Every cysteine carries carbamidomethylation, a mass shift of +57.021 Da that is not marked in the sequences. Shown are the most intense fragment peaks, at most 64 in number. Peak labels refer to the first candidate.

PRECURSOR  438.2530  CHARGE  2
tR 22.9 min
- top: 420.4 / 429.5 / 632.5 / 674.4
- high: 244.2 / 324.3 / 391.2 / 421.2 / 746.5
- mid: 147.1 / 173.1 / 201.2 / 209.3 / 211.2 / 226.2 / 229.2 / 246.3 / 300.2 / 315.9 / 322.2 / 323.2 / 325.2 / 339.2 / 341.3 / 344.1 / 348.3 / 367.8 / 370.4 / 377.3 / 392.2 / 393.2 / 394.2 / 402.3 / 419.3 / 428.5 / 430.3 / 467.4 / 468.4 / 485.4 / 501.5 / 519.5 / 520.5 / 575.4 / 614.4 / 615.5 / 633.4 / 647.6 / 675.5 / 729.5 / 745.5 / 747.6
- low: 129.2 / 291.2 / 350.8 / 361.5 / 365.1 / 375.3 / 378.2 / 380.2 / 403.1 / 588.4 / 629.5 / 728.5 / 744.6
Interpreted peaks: 147.1 [y1]; 391.2 [y3]; 519.5 [y4]; 647.6 [y5]; 324.3 [y5^2]; 746.5 [y6]; 229.2 [b2]; 485.4 [b4]; 729.5 [b6]; 129.2 [y1-H2O]; 211.2 [b2-H2O]; 339.2 [b3-H2O]; 467.4 [b4-H2O]; 468.4 [b4-NH3]; 201.2 [a2]; 429.5 [precursor-H2O^2]; 392.2 [y3 M+1]; 520.5 [y4 M+1]; 747.6 [y6 M+1]
Best match: EVKQMLK, tentative, 40% / ENFKPIK, speculative, 20% / other, tentative, 40%
Different peptides fit this precursor.

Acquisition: Digested with trypsin. Acquisition details: instrument LTQ Orbitrap Elite, fragmentation CID. Fragment tolerance: 0.5 m/z.